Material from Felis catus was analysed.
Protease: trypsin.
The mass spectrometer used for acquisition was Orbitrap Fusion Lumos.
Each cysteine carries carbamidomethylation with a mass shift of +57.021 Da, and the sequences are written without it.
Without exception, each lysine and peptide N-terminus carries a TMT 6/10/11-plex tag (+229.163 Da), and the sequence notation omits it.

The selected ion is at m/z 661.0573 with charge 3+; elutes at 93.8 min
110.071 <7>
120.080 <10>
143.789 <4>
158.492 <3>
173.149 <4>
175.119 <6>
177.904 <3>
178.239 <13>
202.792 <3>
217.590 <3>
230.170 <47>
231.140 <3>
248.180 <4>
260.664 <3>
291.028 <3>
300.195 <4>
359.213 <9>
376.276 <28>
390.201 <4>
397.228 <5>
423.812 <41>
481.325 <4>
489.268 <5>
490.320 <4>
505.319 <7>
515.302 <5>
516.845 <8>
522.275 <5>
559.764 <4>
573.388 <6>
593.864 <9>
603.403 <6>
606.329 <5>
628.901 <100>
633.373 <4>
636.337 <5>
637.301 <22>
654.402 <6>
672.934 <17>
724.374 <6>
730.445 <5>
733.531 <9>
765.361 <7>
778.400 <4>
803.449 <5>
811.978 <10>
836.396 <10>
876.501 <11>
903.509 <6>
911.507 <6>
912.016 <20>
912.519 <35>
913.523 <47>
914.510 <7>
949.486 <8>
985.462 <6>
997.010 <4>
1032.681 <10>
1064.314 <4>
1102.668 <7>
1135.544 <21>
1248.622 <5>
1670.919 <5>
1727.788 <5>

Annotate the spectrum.
376.28 [y1 +K], 733.53 [y2 +K], 423.81 [y3(2+) +L], 481.33 [y4(2+) +D], 1032.68 [y5 +A], 516.85 [y5(2+)], 573.39 [y6(2+) +L], 672.93 [y8(2+) +QA], 730.45 [y9(2+) +D], 811.98 [y10(2+) +Y], 359.21 [b1 +E], 522.28 [b2 +Y], 637.30 [b3 +D], 765.36 [b4 +Q], 836.40 [b5 +A], 949.49 [b6 +L], 1135.54 [b8 +AD], 1248.62 [b9 +L], 803.45 [b10(2+) +K], 230.17 [tag ion]

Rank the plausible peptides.
EYDQALADLKK
Match probability: 99%

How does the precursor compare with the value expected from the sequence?
The computed m/z is 661.0573; the error is therefore 0.0 ppm.

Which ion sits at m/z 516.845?
The ion y5(2+) accounts for m/z 516.845: the last 5 residues (ADLKK), charge 2+.

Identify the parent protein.
Peptidyl-prolyl cis-trans isomerase D (PPID, G3XEW7), residues 322 to 332.